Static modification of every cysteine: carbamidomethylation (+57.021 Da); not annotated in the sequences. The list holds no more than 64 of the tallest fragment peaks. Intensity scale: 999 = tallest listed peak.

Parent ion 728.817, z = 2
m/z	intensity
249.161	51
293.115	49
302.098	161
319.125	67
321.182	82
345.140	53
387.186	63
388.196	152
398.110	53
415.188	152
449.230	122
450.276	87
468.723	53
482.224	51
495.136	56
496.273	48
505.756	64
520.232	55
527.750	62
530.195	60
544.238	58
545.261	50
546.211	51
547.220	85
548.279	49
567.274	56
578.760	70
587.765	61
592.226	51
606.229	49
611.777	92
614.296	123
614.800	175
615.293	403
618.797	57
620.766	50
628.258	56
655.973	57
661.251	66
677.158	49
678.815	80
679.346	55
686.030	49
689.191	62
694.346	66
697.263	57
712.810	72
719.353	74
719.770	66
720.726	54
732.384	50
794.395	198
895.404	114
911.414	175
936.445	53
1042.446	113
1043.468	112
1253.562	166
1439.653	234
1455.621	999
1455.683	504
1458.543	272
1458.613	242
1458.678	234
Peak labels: y3 321.182 | y5 449.230 | y9 911.414 | y10 1042.446 | b3 302.098 | b4 415.188 | b6 661.251 | y8-CH4SO 732.384 | a4 387.186
Sequence: DGEIMDTM[+15.9949]VGASSK, probability 0.80; DGEIM[+15.9949]DTMVGASSK, probability 0.05
The fragments leave the site open.
From protein: Thioredoxin (Amuc_0691, B2UPZ3); Location: 81-94; Organism: Akkermansia muciniphila; Neutral mass: 1455.619 Da

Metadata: The analysed material came from Akkermansia muciniphila ATCC BAA-835. Sample details: strain: ATCC BAA-835; treatment: monoculture; medium: BHI base medium; material: cell pellet; time: 24 h. Proteolytic enzyme: trypsin. The data come from timsTOF Pro.